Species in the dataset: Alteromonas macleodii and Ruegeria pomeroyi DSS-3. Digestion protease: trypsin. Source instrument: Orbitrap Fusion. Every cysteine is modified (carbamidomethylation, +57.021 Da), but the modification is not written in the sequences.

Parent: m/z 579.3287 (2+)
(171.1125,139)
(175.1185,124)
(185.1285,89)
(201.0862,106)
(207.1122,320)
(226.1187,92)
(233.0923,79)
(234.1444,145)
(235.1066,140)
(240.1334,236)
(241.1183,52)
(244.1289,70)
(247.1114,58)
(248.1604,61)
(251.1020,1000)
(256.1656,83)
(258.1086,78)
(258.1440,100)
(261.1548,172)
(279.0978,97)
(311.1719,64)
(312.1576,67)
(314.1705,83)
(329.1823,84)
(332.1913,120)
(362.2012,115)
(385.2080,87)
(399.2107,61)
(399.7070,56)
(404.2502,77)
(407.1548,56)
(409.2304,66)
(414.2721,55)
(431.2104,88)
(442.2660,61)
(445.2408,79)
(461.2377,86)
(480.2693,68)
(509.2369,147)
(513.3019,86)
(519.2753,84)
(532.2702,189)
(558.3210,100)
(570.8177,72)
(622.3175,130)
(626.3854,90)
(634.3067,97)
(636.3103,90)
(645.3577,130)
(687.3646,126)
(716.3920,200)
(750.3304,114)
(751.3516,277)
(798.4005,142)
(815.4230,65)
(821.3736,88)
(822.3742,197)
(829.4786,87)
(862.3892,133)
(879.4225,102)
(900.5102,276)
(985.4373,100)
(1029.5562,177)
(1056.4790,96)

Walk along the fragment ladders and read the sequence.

For precursor m/z 579.3287 and charge 2+: neutral mass 1156.643 Da.

From a start of water plus a proton (19.018), the y ions read from the C-terminal end:
y2 261.1548: +242.1370 = a gap that fits E + L/I, or K + N (order open)
y3 332.1913: +71.0365 = A
y4 461.2377: +129.0464 = E
y5 532.2702: +71.0325 = A
y6 645.3577: +113.0875 = L/I
y7 716.3920: +71.0343 = A
y8 829.4786: +113.0866 = L/I
y9 900.5102: +71.0316 = A
y10 1029.5562: +129.0460 = E
MH+ exceeds the last y ion by 128.09, corresponding to K

In the b series, reading runs from the N-terminus and begins at a proton (1.007):
b2 258.1440: +257.1367 = a gap that fits E + K, or R + T (order open)
b3 329.1823: +71.0383 = A
b4 442.2660: +113.0837 = L/I
b5 513.3019: +71.0359 = A
b6 626.3854: +113.0835 = L/I

These singly charged ions give only part of the sequence: KEALALAEA[242.1370 Da]. L stands for leucine or isoleucine, which have the same mass.

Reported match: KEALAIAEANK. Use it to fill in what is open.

The gap of 242.1370 is NK, calculated 242.138.
Its calculated mass is 1156.645 Da, and the precursor gives 1156.643.

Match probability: 99%
Ions assigned: 240.1334 = b_2-H2O | 241.1183 = b_2-NH3 | 244.1289 = y_2-NH3 | 256.1656 = int ALA | 258.1440 = b_2 | 261.1548 = y_2 | 311.1719 = b_3-H2O | 312.1576 = b_3-NH3 | 314.1705 = y_6-H2O++ | 329.1823 = b_3 | 332.1913 = y_3 | 385.2080 = int EALA | 414.2721 = a_4 | 442.2660 = b_4 | 461.2377 = y_4 | 513.3019 = b_5 | 532.2702 = y_5 | 570.8177 = parent-NH3++ | 626.3854 = b_6 | 645.3577 = y_6 | 716.3920 = y_7 | 829.4786 = y_8 | 900.5102 = y_9 | 1029.5562 = y_10